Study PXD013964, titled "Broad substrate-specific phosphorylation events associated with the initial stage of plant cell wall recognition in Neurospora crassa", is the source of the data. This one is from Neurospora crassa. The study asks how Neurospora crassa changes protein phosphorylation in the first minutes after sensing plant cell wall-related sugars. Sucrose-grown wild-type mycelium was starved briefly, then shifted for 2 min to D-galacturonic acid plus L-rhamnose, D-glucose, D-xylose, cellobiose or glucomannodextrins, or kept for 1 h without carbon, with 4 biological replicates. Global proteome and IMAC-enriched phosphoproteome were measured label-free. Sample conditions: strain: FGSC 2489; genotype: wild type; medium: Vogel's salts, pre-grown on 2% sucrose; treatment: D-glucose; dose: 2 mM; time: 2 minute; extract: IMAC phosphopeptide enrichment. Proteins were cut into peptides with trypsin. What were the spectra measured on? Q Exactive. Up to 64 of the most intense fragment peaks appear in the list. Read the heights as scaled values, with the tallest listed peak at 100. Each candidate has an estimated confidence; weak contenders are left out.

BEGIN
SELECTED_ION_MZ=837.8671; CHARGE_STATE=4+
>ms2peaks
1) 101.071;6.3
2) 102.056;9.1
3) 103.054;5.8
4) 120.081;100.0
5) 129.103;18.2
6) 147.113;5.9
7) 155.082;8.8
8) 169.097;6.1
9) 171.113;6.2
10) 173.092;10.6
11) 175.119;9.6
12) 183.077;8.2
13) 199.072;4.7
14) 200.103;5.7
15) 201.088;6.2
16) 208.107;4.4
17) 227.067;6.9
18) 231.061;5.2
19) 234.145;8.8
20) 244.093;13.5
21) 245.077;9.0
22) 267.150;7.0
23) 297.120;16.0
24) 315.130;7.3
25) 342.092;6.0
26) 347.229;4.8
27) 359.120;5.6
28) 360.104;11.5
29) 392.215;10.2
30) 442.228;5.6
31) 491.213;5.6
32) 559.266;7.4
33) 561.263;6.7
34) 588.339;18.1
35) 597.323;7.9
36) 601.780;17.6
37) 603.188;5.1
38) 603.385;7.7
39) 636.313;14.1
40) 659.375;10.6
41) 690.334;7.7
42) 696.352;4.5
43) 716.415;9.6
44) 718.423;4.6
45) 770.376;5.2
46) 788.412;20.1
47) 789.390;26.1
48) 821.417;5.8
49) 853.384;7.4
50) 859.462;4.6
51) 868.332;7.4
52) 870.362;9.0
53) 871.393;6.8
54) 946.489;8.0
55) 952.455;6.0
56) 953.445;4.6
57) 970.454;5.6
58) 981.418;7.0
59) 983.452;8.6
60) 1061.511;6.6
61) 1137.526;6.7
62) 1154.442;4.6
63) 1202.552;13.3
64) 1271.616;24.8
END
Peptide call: EANAGNKGEVFFDQDDEIPS[+79.9663]EEEDAGKLSK (highly likely)
Mods: phosphorylation on S20 | Chemical formula: C138H211N36O59P | Cleavages seen: 9 of 29 | Protein: Splicing factor 3b (NCU05452, F5H933) | Protein positions: 115-144 | Taxon: Neurospora crassa | Neutral mass: 3347.439 Da | Residues the ladder does not order: E1-A2, A4-E9, F12-D24, A25-K27
Peak labels:
101.071 → imm. Q
102.056 → a1
120.081 → imm. F
129.103 → y1-H2O
147.113 → y1
173.092 → a2
183.077 → b2-H2O
201.088 → b2
227.067 → int DE-H2O
231.061 → int DD
234.145 → y2
244.093 → int DQ
245.077 → int DE
297.120 → b3-H2O
315.130 → b3
342.092 → int DDE-H2O
347.229 → y3
359.120 → int DQD
360.104 → int DDE
559.266 → b11 2+
603.385 → y6
636.313 → y12-H3PO4 2+
853.384 → b9-H2O
871.393 → b9
952.455 → b10-H2O
953.445 → b10-NH3
970.454 → b10
981.418 → b18-H2O 2+
1271.616 → y12-H3PO4